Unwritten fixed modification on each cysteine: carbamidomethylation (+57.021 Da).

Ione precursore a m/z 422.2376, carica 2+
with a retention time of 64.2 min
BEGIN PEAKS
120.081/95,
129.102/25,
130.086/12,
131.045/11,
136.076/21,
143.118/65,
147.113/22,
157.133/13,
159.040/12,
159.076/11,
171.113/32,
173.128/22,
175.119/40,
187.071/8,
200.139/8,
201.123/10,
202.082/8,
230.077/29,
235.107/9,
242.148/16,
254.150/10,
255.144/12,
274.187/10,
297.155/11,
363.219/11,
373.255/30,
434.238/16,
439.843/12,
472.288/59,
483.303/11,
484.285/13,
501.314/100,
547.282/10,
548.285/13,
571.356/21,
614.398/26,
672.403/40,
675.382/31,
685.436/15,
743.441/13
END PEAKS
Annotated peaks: 501.314 is y4, 175.119 is y1, 373.255 is y3, 230.077 is b2, 614.398 is y5, 685.436 is y6, 484.285 is y4-NH3, 159.040 is b1, 131.045 is a1, 483.303 is y4-H2O, 274.187 is y2, 202.082 is a2
Peptide call: [Carbamyl]-DAIQVVR
Conf.: 0.90
Modifications: carbamylation on the N-terminus
Calculated monoisotopic mass: 842.4610 Da
Intensity explained: 33%
Order not fixed by the main ion series: none

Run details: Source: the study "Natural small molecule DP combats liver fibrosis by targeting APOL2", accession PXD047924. Sample origin: Homo sapiens. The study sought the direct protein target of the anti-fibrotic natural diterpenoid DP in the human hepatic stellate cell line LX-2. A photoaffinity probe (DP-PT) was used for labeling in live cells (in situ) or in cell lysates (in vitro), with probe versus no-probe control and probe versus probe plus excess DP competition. The sample: strain: LX-2; material: hepatic stellate cells (live-cell labeling); comparison: 10 µM DP-PT probe versus no-probe control. Protease for the digest: trypsin. Tandem mass spectra were obtained on Q Exactive by means of HCD fragmentation.